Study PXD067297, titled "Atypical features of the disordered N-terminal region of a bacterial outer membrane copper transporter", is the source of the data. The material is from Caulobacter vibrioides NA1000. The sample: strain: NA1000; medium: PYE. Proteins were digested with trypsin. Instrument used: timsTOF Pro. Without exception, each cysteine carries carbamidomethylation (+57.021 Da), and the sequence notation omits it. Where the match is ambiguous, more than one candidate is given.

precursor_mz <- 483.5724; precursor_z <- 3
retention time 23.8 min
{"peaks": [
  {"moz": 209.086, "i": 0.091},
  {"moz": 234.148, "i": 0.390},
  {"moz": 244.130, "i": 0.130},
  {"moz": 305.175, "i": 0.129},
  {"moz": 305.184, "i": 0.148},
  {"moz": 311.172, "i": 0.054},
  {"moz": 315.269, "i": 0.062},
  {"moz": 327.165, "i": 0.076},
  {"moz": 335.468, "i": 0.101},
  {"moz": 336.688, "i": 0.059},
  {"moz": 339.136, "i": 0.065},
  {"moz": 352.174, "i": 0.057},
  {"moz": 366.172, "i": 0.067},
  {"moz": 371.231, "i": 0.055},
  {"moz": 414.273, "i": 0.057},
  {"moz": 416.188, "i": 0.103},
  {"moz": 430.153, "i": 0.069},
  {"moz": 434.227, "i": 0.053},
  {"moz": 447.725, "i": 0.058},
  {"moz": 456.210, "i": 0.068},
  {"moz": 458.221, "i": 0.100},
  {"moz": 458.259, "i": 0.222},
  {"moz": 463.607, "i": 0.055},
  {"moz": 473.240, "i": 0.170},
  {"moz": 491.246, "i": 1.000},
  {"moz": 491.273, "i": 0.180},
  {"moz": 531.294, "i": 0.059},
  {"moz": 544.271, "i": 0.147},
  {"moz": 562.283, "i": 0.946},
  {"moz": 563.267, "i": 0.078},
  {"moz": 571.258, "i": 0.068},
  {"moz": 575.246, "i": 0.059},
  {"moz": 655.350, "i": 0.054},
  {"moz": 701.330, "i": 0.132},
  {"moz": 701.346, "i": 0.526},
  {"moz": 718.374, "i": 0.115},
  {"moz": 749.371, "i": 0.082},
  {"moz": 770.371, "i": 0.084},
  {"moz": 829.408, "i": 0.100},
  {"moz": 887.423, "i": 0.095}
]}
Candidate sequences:
1. DKTIAGDWAGEASK: 99%
Mods: none; Precursor mass error: +0.7 ppm; Bond coverage: 8 of 13; Protein match: Conserved hypothetical cytosolic protein (CCNA_01139, A0A0H3C6K4); Taxon: Caulobacter vibrioides; Order taken from the database: D1-K2, T3-I4, A5-D7, S13-K14
Matched peaks: y2 at 234.148; y3 at 305.184; y4 at 434.227; y5 at 491.246; y6 at 562.283; b2 at 244.130; b4 at 458.259; b7 at 701.346; b8 at 887.423; y5-H2O at 473.240; y6-H2O at 544.271; y7-NH3^2 at 366.172; b3-H2O at 327.165; int. KTIA at 414.273